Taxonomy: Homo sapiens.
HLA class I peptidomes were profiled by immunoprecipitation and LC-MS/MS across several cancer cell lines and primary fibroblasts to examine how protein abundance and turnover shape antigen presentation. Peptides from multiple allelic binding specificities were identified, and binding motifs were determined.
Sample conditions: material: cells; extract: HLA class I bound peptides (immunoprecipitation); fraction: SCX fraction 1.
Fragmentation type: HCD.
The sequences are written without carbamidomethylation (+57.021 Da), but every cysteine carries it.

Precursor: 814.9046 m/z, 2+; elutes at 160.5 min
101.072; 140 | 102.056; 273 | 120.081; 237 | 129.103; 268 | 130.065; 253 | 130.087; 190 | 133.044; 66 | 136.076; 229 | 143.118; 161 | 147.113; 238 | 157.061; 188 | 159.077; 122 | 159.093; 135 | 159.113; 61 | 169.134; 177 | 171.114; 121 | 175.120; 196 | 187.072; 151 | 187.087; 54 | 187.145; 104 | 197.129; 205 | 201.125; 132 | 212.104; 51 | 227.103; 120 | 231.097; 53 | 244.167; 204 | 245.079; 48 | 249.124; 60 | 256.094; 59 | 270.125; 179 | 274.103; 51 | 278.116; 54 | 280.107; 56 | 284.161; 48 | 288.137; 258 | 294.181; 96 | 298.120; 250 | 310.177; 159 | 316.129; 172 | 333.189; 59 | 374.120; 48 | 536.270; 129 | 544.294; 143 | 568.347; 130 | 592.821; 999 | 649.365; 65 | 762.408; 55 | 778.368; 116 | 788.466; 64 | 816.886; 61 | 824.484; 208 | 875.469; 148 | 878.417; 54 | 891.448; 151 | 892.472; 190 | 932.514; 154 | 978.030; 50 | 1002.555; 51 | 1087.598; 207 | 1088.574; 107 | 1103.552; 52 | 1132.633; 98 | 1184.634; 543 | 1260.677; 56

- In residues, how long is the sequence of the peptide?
  Residues: 13.

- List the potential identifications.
  EWEPPVIQNPEYK
Estimated confidence: 99%
Not ruled out: none

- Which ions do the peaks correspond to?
  592.82: y10^2, 1184.63: y10, 102.06: a1, 129.10: y1-H2O, 288.14: a2, 298.12: b2-H2O, 147.11: y1, 136.08: immonium Y, 197.13: internal PV, 130.09: y1-NH3, 169.13: internal PV-CO, 316.13: b2, 310.18: y2, 891.45: y7, 544.29: y9^2, 101.07: immonium Q, 159.09: immonium W, 536.27: y4, 227.10: internal EP, 778.37: y6, 294.18: internal PPV, 649.37: internal PPVIQN, 212.10: internal NP

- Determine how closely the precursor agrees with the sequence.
  The expected m/z is 814.9014, making the error +3.9 ppm.

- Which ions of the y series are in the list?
  y1, y2, y4, y6, y7, y9 and y10.

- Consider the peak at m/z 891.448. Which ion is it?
  The m/z 891.448 peak is y7, meaning the last 7 residues (IQNPEYK), charge 1+.

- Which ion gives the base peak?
  m/z 592.821 is y10^2: the last 10 residues (PPVIQNPEYK), charge 2+.